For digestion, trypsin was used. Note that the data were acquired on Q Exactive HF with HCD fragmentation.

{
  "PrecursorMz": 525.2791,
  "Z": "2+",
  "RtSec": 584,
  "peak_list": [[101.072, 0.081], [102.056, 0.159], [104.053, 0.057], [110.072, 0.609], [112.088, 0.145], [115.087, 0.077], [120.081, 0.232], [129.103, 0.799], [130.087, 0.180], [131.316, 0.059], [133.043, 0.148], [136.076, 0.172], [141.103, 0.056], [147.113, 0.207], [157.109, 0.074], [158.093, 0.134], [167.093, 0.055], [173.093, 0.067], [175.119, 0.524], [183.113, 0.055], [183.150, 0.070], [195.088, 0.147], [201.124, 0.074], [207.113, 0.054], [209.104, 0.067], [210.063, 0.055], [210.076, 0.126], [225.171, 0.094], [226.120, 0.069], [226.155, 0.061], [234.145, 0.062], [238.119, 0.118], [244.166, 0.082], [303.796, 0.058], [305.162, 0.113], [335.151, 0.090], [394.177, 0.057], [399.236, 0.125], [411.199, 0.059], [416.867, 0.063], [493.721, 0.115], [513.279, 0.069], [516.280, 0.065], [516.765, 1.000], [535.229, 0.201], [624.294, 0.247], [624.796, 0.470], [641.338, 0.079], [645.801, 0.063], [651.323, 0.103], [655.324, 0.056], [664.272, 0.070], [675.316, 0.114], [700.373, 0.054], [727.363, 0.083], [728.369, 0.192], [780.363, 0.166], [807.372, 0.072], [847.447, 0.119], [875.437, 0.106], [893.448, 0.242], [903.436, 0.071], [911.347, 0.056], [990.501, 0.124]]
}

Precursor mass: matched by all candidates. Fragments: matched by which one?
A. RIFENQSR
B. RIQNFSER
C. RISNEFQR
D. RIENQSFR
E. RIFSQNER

The answer is D.

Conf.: very strong
Annotation:
prec-NH3 2+ 516.765
y1 175.119
y7 893.448
immonium F 120.081
b6 728.369
y6 780.363
immonium E 102.056
immonium R-NH3 112.088
y1-NH3 158.093
b3 399.236
a7 847.447
y2-NH3 305.162
b7 875.437
y5 651.323
immonium Q 101.072
b5 641.338
y1-H2O 157.109
b4 513.279
a6 700.373